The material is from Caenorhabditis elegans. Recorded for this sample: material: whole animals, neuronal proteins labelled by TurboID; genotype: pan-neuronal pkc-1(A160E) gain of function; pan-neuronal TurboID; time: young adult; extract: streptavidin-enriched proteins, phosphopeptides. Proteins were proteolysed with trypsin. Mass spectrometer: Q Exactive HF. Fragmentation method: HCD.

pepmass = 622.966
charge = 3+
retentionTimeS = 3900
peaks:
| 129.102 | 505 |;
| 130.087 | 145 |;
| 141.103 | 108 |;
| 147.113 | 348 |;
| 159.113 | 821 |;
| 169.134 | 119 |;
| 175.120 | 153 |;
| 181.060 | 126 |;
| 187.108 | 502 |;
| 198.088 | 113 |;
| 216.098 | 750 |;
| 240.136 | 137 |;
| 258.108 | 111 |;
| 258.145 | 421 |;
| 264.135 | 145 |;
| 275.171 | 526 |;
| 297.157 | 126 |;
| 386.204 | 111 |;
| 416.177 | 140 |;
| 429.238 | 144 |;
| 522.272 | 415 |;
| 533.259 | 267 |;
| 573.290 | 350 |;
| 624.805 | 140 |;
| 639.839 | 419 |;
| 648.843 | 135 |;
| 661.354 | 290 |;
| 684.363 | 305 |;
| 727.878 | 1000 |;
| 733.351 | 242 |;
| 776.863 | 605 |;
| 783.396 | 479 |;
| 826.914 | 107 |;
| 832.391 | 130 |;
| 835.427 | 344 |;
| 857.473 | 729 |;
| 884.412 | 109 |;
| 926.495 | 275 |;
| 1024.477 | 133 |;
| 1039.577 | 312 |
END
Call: VSQSAEQLS[+79.9663]PVKEEQK
Estimated confidence: 99%
Formula: C75H128N21O32P | Theoretical neutral mass: 1865.8772 Da | Cleavages seen: 10 of 15 | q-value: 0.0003 | Observed mass: 1865.876 Da | Order not fixed by the main ion series: A5-L8, P10-V11
Peak identities:
129.102 → y1-H2O
130.087 → y1-NH3
147.113 → y1
159.113 → a2
187.108 → b2
198.088 → int. SQ-H2O
216.098 → int. SQ
258.108 → int. EQ
258.145 → y2-NH3
275.171 → y2
297.157 → b3-H2O
386.204 → y3-H2O
416.177 → int. QSAE
429.238 → y7++
533.259 → y4
648.843 → y11-H3PO4++
661.354 → y5
684.363 → y12-H3PO4++
727.878 → y13-H3PO4++
733.351 → y12++
776.863 → y13++
835.427 → y15-H3PO4++
857.473 → y7
884.412 → y15++
926.495 → y8-H3PO4
1024.477 → y8
1039.577 → y9-H3PO4